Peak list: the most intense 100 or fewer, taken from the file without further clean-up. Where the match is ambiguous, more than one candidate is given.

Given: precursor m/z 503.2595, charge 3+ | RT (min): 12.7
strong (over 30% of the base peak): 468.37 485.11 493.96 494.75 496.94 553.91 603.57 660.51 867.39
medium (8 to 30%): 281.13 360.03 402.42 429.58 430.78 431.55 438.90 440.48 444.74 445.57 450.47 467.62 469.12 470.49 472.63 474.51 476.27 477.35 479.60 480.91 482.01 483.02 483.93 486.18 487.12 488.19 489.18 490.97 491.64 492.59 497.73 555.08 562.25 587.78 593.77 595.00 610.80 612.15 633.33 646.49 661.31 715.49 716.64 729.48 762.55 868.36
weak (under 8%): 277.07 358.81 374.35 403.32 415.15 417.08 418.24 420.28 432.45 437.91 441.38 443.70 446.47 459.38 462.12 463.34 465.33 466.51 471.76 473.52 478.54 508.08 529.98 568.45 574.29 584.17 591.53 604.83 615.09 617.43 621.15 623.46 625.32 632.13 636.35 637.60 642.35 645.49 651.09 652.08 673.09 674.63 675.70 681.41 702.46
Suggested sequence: STNVVYQAHHVSR[Label:13C(6)15N(4)]
Probability correct: 0.50
Measured neutral mass: 1506.757 Da
Interpreted peaks: 660.51: y11^2 | 553.91: y9^2 | 603.57: y10^2 | 645.49: y5

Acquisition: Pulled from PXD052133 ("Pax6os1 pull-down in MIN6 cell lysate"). In terms of species, the sample is from Mus musculus. Sample conditions: strain: MIN6; material: cell lysate; treatment: RNA pull-down; bait: Pax6os1 (heavy) mixed with Slc16a1 3' UTR control (light). Protease for the digest: trypsin. Spectra were recorded on Orbitrap Fusion using CID fragmentation. The fragment scans are low resolution (about ±0.5 m/z).